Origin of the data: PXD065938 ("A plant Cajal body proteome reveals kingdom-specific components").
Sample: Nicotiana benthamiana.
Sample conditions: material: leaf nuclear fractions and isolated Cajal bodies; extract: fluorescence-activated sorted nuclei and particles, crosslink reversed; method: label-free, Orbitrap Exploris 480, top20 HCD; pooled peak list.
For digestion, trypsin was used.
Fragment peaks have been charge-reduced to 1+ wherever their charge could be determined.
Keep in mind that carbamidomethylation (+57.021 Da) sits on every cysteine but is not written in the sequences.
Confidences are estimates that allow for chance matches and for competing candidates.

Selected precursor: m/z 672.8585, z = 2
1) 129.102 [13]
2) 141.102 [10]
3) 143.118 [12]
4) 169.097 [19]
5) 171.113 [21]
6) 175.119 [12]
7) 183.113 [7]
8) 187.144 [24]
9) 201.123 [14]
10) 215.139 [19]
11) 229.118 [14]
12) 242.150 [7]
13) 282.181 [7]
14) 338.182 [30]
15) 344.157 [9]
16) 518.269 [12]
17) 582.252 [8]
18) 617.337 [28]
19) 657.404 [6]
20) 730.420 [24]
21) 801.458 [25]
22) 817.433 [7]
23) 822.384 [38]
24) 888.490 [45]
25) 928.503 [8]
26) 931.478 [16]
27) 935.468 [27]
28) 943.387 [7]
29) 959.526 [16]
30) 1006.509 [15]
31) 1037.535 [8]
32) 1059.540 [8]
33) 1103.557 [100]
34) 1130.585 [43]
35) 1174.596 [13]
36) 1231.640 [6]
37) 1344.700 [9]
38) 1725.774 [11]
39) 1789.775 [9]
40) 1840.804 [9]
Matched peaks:
* 175.12 = y1
* 187.14 = a2
* 215.14 = b2
* 657.40 = y6
* 817.43 = y7
* 931.48 = y8
* 1059.54 = y9
* 1344.70 = prec
ID: TLAQNCGVNVIR
Reliability: firm
PTMs: only the fixed ones
Elemental formula: C55H97N19O18S
Calculated mass: 1343.6980 Da
Precursor error: +3.3 ppm
Intensity explained: 14%